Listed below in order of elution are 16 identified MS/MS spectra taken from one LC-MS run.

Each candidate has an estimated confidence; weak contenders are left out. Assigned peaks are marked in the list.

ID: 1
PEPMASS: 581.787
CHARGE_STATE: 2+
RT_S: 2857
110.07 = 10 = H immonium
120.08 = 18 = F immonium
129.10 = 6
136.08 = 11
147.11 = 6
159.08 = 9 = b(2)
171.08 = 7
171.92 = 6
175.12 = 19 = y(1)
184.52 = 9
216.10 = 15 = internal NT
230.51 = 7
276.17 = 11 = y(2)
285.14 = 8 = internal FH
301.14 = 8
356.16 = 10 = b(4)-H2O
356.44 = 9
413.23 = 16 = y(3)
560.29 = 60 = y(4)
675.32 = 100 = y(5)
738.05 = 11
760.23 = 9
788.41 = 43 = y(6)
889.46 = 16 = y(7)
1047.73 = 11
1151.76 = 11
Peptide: ASNTLDFHTR as its M+1 isotope
Reliability: high, 99%
Runners-up: -
Calculated monoisotopic mass: 1160.5574 Da
Matched intensity: 75%
Order not fixed by the main ion series: A1-S2

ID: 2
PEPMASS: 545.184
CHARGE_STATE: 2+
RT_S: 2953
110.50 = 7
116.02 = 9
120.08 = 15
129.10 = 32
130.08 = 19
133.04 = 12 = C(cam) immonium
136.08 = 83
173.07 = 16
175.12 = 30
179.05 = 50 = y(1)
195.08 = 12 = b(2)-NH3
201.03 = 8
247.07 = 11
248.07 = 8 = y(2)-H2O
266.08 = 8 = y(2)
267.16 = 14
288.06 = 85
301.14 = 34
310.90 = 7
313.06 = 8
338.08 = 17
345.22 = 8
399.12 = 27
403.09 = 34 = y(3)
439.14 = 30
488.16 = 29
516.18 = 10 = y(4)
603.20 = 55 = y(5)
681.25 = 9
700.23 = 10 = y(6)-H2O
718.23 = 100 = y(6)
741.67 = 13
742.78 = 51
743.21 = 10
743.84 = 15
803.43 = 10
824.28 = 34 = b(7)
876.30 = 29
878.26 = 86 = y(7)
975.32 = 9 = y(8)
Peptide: NPC[Carbamidomethyl]DSLDSC[Carbamidomethyl] with a sodium ion in place of a proton (+21.982 Da); the site is not settled
Reliability: fairly high, 90%
Runners-up: -

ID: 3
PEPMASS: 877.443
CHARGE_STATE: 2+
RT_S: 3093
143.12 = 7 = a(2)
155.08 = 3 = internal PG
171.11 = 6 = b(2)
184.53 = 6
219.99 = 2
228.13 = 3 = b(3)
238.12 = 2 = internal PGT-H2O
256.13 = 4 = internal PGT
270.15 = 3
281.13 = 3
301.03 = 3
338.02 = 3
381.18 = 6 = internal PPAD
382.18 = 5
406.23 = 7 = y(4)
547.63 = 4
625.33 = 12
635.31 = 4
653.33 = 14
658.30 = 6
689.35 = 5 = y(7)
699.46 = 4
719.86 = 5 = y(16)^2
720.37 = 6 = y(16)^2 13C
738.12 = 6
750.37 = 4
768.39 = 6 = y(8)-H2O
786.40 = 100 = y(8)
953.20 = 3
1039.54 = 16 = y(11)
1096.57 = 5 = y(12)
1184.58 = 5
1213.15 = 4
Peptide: AVGSPGTSGPGVPPADATSK as its M+1 isotope
Reliability: fairly high, 90%
Runners-up: -
Calculated monoisotopic mass: 1751.8690 Da
Matched intensity: 67%
Order not fixed by the main ion series: A1-V2, P5-S8, P10-V12, P14-D16, A17-K20

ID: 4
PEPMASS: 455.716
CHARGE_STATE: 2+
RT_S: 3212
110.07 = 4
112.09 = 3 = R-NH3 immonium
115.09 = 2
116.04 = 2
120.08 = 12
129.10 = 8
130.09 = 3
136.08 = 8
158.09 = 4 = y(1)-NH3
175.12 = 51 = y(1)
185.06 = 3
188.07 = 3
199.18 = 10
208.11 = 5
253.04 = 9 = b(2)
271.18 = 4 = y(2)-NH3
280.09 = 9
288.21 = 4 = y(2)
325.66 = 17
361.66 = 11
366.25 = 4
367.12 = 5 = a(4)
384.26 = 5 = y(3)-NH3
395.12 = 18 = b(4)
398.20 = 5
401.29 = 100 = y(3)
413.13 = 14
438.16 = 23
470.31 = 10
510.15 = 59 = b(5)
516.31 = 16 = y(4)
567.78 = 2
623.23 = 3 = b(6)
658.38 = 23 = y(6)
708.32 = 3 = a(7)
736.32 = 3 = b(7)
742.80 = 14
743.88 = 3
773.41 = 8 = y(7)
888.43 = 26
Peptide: DDAADLIR, carrying a sodium ion in place of a proton (+21.982 Da) at an undetermined site
Reliability: fairly high, 90%
Runners-up: -

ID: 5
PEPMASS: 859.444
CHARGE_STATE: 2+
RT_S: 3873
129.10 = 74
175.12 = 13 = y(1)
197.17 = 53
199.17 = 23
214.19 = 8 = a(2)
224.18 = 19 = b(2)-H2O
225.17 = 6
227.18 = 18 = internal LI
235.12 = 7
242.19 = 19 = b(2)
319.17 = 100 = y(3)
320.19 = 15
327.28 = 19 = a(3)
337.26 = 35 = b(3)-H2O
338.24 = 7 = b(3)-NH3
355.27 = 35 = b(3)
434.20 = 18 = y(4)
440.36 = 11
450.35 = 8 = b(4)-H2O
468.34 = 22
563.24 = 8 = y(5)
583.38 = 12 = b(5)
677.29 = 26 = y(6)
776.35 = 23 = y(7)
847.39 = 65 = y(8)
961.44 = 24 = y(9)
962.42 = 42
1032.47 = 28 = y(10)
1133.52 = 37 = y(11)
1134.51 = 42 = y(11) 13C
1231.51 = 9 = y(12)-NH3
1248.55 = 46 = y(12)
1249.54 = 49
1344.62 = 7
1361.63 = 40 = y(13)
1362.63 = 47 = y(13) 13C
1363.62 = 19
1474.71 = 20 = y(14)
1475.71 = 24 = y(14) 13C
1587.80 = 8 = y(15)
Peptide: KLILDTANAVNEDGSR as its M+2 isotope
Reliability: fairly high, 90%
Runners-up: -
Calculated monoisotopic mass: 1714.8850 Da
Matched intensity: 70%
Order not fixed by the main ion series: G14-S15

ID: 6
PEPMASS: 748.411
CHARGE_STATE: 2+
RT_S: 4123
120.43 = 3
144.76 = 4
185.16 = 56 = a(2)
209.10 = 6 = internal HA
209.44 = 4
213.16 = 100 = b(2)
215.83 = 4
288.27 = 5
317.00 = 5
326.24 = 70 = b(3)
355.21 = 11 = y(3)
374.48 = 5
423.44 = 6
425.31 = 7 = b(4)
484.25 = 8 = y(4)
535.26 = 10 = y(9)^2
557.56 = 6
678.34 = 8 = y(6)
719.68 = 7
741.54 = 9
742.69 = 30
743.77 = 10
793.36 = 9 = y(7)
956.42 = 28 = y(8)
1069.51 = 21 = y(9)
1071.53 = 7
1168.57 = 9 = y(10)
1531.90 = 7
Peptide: VLLVLYDGHEHAK as its M+2 isotope
Reliability: high, 99%
Runners-up: -
Calculated monoisotopic mass: 1492.8038 Da
Matched intensity: 75%
Order not fixed by the main ion series: V1-L2, G8-H9, H11-K13

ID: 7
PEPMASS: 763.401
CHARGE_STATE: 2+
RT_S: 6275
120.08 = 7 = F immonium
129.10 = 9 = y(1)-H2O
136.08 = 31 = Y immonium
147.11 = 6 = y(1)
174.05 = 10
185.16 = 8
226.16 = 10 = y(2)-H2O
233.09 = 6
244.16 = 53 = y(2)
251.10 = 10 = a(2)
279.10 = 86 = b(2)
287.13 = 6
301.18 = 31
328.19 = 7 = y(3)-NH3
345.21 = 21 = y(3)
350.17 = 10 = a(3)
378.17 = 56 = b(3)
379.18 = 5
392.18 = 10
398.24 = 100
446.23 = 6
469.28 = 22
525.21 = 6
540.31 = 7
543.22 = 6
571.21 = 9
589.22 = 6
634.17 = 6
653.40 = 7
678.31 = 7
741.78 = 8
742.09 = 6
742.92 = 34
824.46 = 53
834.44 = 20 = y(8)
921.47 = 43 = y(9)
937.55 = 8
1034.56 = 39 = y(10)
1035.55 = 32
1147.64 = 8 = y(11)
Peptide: YDVILSGGVFETPK as its M+1 isotope
Reliability: high, 99%
Runners-up: -
Calculated monoisotopic mass: 1523.7872 Da
Matched intensity: 51%
Order not fixed by the main ion series: Y1-D2, G7-E11

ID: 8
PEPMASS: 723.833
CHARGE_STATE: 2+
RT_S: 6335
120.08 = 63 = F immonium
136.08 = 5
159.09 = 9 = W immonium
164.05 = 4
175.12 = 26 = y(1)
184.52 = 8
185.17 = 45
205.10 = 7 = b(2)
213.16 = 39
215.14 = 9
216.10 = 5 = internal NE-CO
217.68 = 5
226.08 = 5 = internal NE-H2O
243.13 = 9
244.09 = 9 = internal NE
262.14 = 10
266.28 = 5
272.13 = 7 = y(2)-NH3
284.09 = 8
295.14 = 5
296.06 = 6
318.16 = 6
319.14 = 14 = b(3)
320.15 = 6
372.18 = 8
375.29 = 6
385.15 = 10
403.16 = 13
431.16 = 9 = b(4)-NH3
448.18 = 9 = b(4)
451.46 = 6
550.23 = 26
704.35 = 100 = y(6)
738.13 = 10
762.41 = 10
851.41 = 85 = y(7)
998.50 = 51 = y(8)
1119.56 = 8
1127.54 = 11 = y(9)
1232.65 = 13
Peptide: FGNEFFGATWNR as its M+1 isotope
Reliability: high, 99%
Runners-up: -
Calculated monoisotopic mass: 1444.6524 Da
Matched intensity: 60%
Order not fixed by the main ion series: F1-G2, G7-N11

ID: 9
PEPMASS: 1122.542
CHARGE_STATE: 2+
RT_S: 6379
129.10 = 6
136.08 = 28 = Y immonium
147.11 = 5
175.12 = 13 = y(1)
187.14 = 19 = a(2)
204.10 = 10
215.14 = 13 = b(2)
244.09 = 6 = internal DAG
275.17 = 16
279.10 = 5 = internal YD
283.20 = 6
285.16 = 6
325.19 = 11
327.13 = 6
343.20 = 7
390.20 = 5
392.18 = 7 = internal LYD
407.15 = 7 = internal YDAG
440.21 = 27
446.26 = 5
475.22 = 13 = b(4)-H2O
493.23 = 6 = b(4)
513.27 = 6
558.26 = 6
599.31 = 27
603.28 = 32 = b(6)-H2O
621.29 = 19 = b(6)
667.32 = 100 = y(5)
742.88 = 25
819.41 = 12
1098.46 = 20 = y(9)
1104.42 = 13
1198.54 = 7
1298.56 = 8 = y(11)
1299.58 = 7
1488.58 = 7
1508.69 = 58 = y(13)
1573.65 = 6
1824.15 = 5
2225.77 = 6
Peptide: TLYDAGIPITVNSDDPTYMR as its M+2 isotope
Reliability: fairly high, 90%
Runners-up: -
Calculated monoisotopic mass: 2241.0623 Da
Matched intensity: 60%
Order not fixed by the main ion series: T1-L2, Y3-D4, A5-G6, P8-I9, T10-V11, N12-D15, P16-M19

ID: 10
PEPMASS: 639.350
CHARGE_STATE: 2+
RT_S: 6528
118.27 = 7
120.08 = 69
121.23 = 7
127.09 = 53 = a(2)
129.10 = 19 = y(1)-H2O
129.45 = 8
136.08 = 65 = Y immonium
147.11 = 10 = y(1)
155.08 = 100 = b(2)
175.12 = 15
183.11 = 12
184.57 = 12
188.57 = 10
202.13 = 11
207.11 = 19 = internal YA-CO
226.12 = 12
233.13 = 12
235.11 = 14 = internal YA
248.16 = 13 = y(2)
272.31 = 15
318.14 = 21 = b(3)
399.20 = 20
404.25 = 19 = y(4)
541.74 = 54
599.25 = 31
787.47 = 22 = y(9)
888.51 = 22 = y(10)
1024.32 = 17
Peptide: GPYATGGVAVGVTK as its M+1 isotope
Reliability: high, 99%
Runners-up: -
Calculated monoisotopic mass: 1275.6823 Da
Matched intensity: 55%
Order not fixed by the main ion series: G1-P2, G6-V10, G11-V12

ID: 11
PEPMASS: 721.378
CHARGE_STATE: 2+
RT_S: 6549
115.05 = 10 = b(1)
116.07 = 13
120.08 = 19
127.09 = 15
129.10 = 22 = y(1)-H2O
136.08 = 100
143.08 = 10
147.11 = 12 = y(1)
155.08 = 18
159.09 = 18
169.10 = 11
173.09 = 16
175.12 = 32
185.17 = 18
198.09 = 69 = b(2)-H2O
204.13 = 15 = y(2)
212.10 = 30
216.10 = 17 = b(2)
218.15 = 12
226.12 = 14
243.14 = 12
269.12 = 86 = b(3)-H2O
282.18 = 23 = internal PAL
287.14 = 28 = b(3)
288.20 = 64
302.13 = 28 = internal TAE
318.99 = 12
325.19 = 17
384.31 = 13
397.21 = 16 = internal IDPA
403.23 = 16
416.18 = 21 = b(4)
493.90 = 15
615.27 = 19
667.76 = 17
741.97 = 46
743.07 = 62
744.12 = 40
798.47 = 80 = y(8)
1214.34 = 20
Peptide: [Carbamyl]-ATAEIDPALLAEGK
Reliability: fairly high, 90%
Runners-up: -
Calculated monoisotopic mass: 1440.7460 Da
Matched intensity: 39%
Order not fixed by the main ion series: I5-D6, P7-E12

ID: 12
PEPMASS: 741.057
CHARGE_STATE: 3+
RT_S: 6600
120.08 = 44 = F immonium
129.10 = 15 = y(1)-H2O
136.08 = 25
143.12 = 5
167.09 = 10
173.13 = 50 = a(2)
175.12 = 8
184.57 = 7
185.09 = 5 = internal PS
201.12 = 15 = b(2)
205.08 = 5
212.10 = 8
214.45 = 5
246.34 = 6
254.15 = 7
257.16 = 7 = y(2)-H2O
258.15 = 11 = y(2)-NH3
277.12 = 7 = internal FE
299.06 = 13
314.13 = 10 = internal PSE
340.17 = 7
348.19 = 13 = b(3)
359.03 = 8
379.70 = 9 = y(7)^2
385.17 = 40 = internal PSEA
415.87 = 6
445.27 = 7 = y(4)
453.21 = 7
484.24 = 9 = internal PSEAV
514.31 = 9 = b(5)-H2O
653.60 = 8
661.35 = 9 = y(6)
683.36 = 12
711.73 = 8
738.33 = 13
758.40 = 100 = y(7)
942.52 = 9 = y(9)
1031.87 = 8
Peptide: TVFLAPSNTAFEALPSEAVQK as its M+1 isotope
Reliability: fairly high, 90%
Runners-up: -
Calculated monoisotopic mass: 2219.1474 Da
Matched intensity: 68%
Order not fixed by the main ion series: T1-V2, L4-E12, A13-L14, S16-E17, A18-K21

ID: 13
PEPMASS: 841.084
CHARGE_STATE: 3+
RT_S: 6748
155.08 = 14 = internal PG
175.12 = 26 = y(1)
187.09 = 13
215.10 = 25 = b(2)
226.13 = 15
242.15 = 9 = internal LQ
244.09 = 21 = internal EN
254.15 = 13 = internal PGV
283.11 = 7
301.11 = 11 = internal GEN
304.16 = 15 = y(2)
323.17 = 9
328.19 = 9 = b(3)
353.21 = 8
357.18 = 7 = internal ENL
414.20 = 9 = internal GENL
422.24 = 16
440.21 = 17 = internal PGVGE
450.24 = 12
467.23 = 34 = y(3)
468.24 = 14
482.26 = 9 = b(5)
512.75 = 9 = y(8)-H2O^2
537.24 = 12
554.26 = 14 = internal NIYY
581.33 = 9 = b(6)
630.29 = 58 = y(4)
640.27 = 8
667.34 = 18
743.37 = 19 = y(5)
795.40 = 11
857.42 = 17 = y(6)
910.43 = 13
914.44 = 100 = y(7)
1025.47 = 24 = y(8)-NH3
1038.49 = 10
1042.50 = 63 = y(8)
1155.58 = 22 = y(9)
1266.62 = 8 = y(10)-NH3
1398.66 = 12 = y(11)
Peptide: VDLPGVGENLQDQLQGNIYYER as its M+1 isotope
Reliability: high, 98%
Runners-up: -
Calculated monoisotopic mass: 2519.2292 Da
Matched intensity: 78%
Order not fixed by the main ion series: V1-D2, P4-G5, G7-Q11, D12-Q13

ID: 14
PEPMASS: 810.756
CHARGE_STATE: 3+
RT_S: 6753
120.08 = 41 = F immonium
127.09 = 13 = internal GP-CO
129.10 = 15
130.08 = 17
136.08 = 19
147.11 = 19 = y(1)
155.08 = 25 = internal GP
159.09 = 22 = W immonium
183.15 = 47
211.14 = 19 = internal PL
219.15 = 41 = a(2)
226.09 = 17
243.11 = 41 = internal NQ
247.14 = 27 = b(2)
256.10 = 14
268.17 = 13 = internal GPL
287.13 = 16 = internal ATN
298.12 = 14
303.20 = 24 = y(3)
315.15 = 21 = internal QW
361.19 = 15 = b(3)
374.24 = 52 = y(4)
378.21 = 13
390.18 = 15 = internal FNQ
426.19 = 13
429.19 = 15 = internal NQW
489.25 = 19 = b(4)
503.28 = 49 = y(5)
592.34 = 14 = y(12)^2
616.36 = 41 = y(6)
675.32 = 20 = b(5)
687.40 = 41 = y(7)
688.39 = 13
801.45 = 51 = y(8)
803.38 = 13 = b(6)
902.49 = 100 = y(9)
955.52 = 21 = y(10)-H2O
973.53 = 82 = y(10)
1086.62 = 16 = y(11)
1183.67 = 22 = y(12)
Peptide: VFNQWQLDGTGPLATNAIEAGVK as its M+1 isotope
Reliability: high, 99%
Runners-up: -
Calculated monoisotopic mass: 2428.2387 Da
Matched intensity: 83%
Order not fixed by the main ion series: V1-F2, L7-G11, G21-V22

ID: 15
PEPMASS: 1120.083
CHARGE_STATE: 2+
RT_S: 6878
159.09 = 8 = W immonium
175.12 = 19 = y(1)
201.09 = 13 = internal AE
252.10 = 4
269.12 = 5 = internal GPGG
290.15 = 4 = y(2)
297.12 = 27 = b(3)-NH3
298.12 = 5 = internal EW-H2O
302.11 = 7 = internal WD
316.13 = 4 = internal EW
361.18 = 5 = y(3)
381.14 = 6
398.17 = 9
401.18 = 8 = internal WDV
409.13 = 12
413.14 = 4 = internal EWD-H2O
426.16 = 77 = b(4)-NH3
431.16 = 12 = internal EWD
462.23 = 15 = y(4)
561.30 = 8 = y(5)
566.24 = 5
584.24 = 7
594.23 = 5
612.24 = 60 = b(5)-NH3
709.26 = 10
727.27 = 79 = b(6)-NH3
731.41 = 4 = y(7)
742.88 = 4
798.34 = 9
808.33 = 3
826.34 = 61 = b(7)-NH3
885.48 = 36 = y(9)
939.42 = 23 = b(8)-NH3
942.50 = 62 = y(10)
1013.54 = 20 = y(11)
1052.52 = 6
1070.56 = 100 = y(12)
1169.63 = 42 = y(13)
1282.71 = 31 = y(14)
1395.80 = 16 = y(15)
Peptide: QNAEWDVIIVGAGPGGIVTADR as its M+1 isotope
Reliability: high, 98%
Runners-up: -
Calculated monoisotopic mass: 2237.1440 Da
Matched intensity: 90%
Order not fixed by the main ion series: Q1-V7, P14-G15, G16-I17

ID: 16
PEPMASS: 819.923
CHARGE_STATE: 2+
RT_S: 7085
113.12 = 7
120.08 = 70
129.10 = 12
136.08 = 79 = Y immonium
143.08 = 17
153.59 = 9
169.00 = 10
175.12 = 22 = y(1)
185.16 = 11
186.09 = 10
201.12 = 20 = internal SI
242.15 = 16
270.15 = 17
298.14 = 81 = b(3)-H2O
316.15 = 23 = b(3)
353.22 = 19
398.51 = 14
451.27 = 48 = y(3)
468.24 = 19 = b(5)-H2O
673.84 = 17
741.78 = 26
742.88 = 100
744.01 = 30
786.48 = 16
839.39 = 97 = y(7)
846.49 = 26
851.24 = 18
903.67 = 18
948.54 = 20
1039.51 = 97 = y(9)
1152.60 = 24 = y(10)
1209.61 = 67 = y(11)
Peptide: DSIIGISIGSEDLYR as its M+1 isotope
Reliability: high, 99%
Runners-up: -
Calculated monoisotopic mass: 1636.8308 Da
Matched intensity: 54%
Order not fixed by the main ion series: D1-I3, S7-I8, G9-D12, L13-Y14

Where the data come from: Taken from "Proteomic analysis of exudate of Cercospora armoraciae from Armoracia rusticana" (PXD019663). The sample derives from Cercospora armoraciae. This study characterises the proteins in droplet exudate produced by the horseradish leaf spot pathogen Cercospora armoraciae grown on potato dextrose agar, to explore the exudate's possible role in virulence. A single pooled exudate sample was analysed by shotgun proteomics, with no comparison groups. Conditions of this sample: material: hyphal exudate droplets; medium: potato dextrose agar; time: 20 days growth. Proteolysis was carried out with trypsin. Mass spectrometer used: Orbitrap Fusion Lumos.